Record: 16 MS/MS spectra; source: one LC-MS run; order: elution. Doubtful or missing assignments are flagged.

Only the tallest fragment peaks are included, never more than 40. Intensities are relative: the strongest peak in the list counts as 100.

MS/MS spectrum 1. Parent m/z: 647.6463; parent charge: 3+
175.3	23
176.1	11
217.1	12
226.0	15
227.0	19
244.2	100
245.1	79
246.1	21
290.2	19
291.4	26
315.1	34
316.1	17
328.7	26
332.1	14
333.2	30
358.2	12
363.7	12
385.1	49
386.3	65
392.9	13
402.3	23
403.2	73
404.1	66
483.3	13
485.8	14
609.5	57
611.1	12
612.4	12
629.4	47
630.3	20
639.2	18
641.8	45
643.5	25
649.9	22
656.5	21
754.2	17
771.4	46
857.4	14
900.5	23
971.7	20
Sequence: DGTRKPVTDAEN[+0.9840]C[+57.0215]HLAR (good)
Elemental formula: C78H129N27O29S
Observed mass: 1939.917 Da
What each peak is: y1 at 175.3; y5 at 656.5; y6 at 771.4; y6++ at 386.3; y7 at 900.5; y8 at 971.7; y16+++ at 609.5; b9++ at 485.8; b12++ at 643.5; a4 at 402.3; parent-H2O+++ at 641.8

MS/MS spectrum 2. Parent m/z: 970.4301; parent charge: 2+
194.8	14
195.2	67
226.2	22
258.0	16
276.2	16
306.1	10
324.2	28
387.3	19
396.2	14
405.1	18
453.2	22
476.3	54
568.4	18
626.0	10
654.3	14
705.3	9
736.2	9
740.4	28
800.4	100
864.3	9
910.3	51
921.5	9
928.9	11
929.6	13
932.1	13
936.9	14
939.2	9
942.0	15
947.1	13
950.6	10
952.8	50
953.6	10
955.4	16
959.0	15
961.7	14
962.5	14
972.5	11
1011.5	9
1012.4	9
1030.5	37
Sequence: GHEEN[+0.9840]GDAVTEPQVAEEK (firm)
Elemental formula: C79H122N22O35
Observed mass: 1938.846 Da
What each peak is: y2 at 276.2; y3 at 405.1; y4 at 476.3; y7 at 800.4; y8 at 929.6; y9 at 1030.5; y17++ at 942.0; b2 at 195.2; b3 at 324.2; b4 at 453.2; b5 at 568.4; b7 at 740.4; b9 at 910.3; b10 at 1011.5; y3-H2O at 387.3; b3-H2O at 306.1; parent-H2O++ at 961.7

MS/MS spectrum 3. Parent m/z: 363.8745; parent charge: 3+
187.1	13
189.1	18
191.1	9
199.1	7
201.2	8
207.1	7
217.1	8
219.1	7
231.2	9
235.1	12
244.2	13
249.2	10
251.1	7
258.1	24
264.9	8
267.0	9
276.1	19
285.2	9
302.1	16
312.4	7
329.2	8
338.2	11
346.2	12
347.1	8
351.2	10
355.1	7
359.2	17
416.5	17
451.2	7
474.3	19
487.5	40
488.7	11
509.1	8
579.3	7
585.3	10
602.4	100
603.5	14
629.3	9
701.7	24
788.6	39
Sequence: IGMSVN[+0.9840]ALRK (firm)
Elemental formula: C46H84N14O14S
Observed mass: 1088.602 Da
What each peak is: y3 at 416.5; y4 at 487.5; y5 at 602.4; y6 at 701.7; y6++ at 351.2; y7 at 788.6

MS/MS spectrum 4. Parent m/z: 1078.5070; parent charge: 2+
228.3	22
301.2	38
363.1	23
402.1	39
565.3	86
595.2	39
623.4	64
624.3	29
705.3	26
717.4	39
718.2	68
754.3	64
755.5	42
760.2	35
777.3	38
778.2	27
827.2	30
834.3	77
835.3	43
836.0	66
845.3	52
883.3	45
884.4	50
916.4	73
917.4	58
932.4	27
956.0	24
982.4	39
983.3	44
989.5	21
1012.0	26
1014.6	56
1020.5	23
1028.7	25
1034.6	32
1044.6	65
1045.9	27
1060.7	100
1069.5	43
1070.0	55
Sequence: VQEEHMEVEQAQGPSLTSR selected as M+1 (firm)
Elemental formula: C88H143N27O34S
Observed mass: 2154.999 Da (M+1 peak)
What each peak is: y3 at 363.1; y7 at 717.4; y8 at 845.3; y9 at 916.4; y10 at 1044.6; y18++ at 1028.7; b2 at 228.3; b5 at 623.4; b6 at 754.3; b7 at 883.3; b8 at 982.4; a5 at 595.2; b5 M+1 at 624.3

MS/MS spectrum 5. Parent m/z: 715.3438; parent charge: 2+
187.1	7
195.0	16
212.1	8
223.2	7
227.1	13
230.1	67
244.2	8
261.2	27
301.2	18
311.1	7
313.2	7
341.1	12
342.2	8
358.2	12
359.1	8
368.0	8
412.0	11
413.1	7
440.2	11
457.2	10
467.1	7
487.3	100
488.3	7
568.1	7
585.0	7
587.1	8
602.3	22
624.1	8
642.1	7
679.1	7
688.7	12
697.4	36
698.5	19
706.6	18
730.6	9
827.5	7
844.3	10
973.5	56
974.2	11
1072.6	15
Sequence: TQAGVEELDPENK (firm)
Elemental formula: C59H96N16O25
Observed mass: 1428.673 Da
Peptide ends: one end was not made by the enzyme
What each peak is: y2 at 261.2; y4 at 487.3; y5 at 602.3; y7 at 844.3; y8 at 973.5; y9 at 1072.6; b2 at 230.1; b3 at 301.2; b4 at 358.2; b5 at 457.2; y2-NH3 at 244.2; y7-NH3 at 827.5; b2-H2O at 212.1; b4-NH3 at 341.1; b5-NH3 at 440.2; b7-H2O or y6-H2O at 697.4; parent-H2O++ at 706.6; y4 M+1 at 488.3

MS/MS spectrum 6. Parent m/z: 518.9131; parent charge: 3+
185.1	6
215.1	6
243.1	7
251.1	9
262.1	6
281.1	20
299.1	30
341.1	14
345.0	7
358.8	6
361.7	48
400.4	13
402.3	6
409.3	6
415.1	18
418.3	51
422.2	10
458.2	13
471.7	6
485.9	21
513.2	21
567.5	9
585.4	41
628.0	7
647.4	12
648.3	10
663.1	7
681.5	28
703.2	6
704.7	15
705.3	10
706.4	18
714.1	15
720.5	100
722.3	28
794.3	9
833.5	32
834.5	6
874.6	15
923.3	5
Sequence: RLGMFDLHYC[+57.0215]DK (firm)
Elemental formula: C68H103N19O19S2
Observed mass: 1553.717 Da
Peptide ends: one end was not made by the enzyme
What each peak is: y2 at 262.1; y3 at 422.2; y4 at 585.4; y5 at 722.3; y5++ at 361.7; y6++ at 418.3; b4 at 458.2; b6 at 720.5; b7 at 833.5; b8++ at 485.9; b9++ at 567.5; b10++ at 647.4; b11++ at 704.7; a3 at 299.1; parent-H2O+++ at 513.2; b7 M+1 at 834.5

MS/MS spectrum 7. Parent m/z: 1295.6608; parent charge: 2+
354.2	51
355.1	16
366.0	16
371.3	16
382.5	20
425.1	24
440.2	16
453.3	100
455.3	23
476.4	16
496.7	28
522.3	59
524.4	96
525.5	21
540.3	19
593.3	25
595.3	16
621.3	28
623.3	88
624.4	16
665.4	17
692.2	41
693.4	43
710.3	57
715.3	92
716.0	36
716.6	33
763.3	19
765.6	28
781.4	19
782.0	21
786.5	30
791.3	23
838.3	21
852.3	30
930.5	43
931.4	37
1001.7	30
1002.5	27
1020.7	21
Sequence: unidentified
Observed mass: 2589.307 Da

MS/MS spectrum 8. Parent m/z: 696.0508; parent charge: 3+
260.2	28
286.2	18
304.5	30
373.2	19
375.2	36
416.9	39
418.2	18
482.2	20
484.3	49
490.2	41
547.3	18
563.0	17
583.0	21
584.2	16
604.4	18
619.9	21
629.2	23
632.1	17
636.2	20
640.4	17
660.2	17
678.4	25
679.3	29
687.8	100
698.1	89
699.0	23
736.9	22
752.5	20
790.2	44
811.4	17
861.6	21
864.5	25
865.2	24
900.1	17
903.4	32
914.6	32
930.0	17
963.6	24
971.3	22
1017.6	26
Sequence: HRN[+0.9840]GGLITLEELHQQVLK (good)
Elemental formula: C91H152N28O28
Observed mass: 2085.131 Da
What each peak is: y2 at 260.2; y6 at 752.5; y12+++ at 484.3; y14++ at 811.4; b6 at 636.2; b9 at 963.6; b9++ at 482.2; b10++ at 547.3; b15++ at 864.5; b7++ or y9+++ at 375.2

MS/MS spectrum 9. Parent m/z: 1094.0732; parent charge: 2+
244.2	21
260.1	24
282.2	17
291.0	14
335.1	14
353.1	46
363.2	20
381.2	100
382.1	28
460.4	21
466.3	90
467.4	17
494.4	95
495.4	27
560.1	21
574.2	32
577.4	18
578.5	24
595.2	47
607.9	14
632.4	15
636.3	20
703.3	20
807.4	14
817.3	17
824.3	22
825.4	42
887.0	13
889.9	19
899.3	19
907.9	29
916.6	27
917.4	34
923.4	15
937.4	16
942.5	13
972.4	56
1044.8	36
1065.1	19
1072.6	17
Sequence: VGSHITGGDIYGIVN[+0.9840]ENSLIK (speculative) or VGSHITGGDIYGIVNENSLIK selected as M+1 (speculative)
Observed mass: 2186.132 Da
What each peak is, taking the likeliest candidate: y2 at 260.1; y4 at 460.4; y5 at 574.2; y6 at 703.3; y8 at 917.4; y18++ at 972.4; y20++ at 1044.8; b3 at 244.2; b4 at 381.2; b5 at 494.4; b6 at 595.2; b9 at 824.3; b10 at 937.4; b4-H2O at 363.2; b6-H2O at 577.4; a4 at 353.1; a5 at 466.3; b4 M+1 at 382.1; b5 M+1 at 495.4

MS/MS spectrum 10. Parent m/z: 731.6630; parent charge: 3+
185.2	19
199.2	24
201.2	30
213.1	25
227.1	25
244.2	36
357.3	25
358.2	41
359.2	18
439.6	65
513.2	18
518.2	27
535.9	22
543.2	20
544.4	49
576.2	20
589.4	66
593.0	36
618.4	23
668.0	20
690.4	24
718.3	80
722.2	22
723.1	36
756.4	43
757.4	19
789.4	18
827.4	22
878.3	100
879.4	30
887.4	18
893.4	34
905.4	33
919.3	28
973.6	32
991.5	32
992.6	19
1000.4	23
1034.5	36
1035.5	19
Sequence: YNDFLHDPLSLC[+57.0215]EAC[+57.0215]NPK (firm)
Elemental formula: C95H141N25O31S2
Observed mass: 2191.967 Da
What each peak is: y2 at 244.2; y3 at 358.2; y4 at 518.2; y5 at 589.4; y6 at 718.3; y7 at 878.3; y8 at 991.5; y14++ at 827.4; b7 at 905.4; y2-NH3 at 227.1; b7-H2O at 887.4; b10-H2O++ at 593.0; y7 M+1 at 879.4; y8 M+1 at 992.6

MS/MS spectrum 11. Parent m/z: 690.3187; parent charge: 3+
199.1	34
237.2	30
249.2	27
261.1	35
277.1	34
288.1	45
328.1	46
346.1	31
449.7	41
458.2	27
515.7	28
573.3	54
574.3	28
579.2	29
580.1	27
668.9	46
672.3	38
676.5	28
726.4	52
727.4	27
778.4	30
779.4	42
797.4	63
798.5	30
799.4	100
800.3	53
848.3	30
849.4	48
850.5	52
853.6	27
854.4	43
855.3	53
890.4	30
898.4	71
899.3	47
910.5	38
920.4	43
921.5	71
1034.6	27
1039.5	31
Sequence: RATEDPEVMELAFEGMDK selected as M+1 (firm)
Elemental formula: C87H138N22O32S2
Observed mass: 2067.934 Da (M+1 peak)
What each peak is: y5 at 579.2; y6 at 726.4; y7 at 797.4; y8 at 910.5; y9 at 1039.5; b4 at 458.2; b5 at 573.3; b7 at 799.4; b8 at 898.4; b8++ at 449.7; b9++ at 515.7; y6 M+1 at 727.4; y7 M+1 at 798.5; b7 M+1 at 800.3; b8 M+1 at 899.3

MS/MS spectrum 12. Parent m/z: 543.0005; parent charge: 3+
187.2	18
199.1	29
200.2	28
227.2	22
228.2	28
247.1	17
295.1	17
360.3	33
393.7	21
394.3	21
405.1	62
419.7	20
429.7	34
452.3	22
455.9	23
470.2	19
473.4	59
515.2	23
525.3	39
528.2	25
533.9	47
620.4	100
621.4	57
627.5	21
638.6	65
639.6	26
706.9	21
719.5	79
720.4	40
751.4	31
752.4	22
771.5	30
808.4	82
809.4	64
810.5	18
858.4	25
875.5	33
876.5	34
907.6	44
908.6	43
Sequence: RLLSPALGVVFLNAR selected as M+1 (firm)
Elemental formula: C75H128N22O18
Observed mass: 1625.980 Da (M+1 peak)
What each peak is: y3 at 360.3; y4 at 473.4; y5 at 620.4; y6 at 719.5; y8 at 875.5; b4 at 470.2; b6 at 638.6; b7 at 751.4; b8 at 808.4; b8++ at 405.1; b9 at 907.6; y2-H2O at 228.2; b4-H2O at 452.3; b6 M+1 at 639.6; y6 M+1 at 720.4

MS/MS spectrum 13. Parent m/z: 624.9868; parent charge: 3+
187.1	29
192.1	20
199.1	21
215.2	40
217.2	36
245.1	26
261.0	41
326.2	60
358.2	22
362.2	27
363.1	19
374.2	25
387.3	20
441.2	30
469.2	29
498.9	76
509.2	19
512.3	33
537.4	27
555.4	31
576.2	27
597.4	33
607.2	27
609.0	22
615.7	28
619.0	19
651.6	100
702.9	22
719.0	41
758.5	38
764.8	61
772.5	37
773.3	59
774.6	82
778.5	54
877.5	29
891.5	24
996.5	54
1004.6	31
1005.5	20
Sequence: PSFHPLSDDLINYINK (firm)
Elemental formula: C86H129N21O26
Observed mass: 1871.939 Da
What each peak is: y2 at 261.0; y3 at 374.2; y4 at 537.4; y5 at 651.6; y5++ at 326.2; y7 at 877.5; y12++ at 702.9; b4 at 469.2; b9 at 996.5; b9++ at 498.9; b10++ at 555.4; b8++ or a4 at 441.2

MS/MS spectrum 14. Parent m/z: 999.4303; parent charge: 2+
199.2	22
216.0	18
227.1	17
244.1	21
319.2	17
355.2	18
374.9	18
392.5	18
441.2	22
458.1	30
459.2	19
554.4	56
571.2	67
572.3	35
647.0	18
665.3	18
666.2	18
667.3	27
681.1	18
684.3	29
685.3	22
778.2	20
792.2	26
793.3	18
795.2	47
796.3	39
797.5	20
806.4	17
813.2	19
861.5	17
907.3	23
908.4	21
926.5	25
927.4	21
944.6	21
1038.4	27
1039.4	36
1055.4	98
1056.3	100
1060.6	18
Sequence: NTQNLLQMPYGC[+57.0215]GEQNM (good)
Elemental formula: C81H128N24O29S3
Observed mass: 1996.846 Da
Peptide ends: one end was not made by the enzyme
What each peak is: y7 at 795.2; y9 at 1055.4; b2 at 216.0; b4 at 458.1; b5 at 571.2; b6 at 684.3; y7-NH3 at 778.2; b4-NH3 at 441.2; b6-NH3 at 667.3; b8-NH3 at 926.5

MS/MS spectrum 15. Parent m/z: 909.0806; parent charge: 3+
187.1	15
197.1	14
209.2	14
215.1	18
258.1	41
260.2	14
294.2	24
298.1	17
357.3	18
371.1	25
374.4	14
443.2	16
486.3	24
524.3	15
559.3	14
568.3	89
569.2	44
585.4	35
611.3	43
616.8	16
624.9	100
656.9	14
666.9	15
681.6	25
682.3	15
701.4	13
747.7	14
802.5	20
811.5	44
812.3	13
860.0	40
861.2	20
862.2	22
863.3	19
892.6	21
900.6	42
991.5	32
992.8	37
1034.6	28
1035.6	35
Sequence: AHNAEHEAC[+57.0215]DLLMEIEQVDMLEK (firm)
Elemental formula: C113H181N31O41S3
Observed mass: 2724.220 Da
Peptide ends: one end was not made by the enzyme
What each peak is: y7 at 862.2; y8 at 991.5; b8 at 860.0; b10++ at 568.3; b11++ at 624.9; b12++ at 681.6; b14++ at 811.5

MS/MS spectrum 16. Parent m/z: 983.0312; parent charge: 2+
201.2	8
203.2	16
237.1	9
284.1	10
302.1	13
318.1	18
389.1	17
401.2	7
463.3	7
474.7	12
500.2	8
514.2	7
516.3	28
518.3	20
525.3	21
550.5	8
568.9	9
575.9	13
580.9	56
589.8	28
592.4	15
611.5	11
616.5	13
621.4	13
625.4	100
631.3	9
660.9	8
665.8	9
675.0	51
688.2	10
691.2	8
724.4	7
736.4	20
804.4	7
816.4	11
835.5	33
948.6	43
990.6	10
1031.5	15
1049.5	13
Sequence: VHAELADVLTEAVVDSILA (firm)
Elemental formula: C87H145N21O30
Observed mass: 1964.048 Da
Peptide ends: one end was not made by the enzyme
What each peak is: y2 at 203.2; y5 at 518.3; b2 at 237.1; b5 at 550.5; b6 at 621.4; b7 at 736.4; b8 at 835.5; b9 at 948.6; b10 at 1049.5; b10++ at 525.3; b12++ at 625.4; b13++ at 675.0; b14++ at 724.4; b10-H2O at 1031.5; b11-H2O++ at 580.9

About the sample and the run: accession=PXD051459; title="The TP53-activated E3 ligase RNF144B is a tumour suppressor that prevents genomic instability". Taxonomy: Mus musculus. Sample details: material: oncogene-expressing (E1A, HRas G12V) mouse embryonic fibroblasts; genotype: control shRNA (Renilla); medium: DMEM with 10% FBS. Protein digestion was performed with trypsin. Mass spectrometer Orbitrap Eclipse, fragmentation HCD. Fragment masses are of low resolution, good to about 0.5 m/z.